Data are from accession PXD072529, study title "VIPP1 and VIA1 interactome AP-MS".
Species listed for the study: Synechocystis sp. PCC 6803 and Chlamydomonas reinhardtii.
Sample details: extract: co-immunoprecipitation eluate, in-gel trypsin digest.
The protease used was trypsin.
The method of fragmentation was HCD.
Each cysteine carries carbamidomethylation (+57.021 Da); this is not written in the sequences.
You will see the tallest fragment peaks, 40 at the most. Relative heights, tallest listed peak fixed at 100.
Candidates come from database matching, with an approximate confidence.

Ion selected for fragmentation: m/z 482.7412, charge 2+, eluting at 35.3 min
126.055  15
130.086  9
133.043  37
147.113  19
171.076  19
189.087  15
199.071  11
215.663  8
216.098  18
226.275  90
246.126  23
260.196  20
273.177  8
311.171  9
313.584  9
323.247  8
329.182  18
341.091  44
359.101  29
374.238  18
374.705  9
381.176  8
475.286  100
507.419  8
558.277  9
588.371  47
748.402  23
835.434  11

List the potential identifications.
1) ESCITNLK, probability 99%

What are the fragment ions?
{"y4": 475.286, "y5": 588.371, "immonium C(cam)": 133.043, "b3-18": 359.101, "y6": 748.402, "y2": 260.196, "y1": 147.113, "internal-TN": 216.098, "y3": 374.238, "internal-ITN": 329.182, "a2": 189.087, "y7": 835.434, "b2-18": 199.071, "y1-17": 130.086, "internal-ITN-18": 311.171, "y6^2": 374.705}

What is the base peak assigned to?
The ion observed at m/z 475.286 is y4. It represents the last 4 residues (TNLK), charge 1+.

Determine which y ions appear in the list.
y1, y2, y3, y4, y5, y6 and y7.

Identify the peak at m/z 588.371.
The signal at m/z 588.371 is annotated y5: the last 5 residues (ITNLK), charge 1+.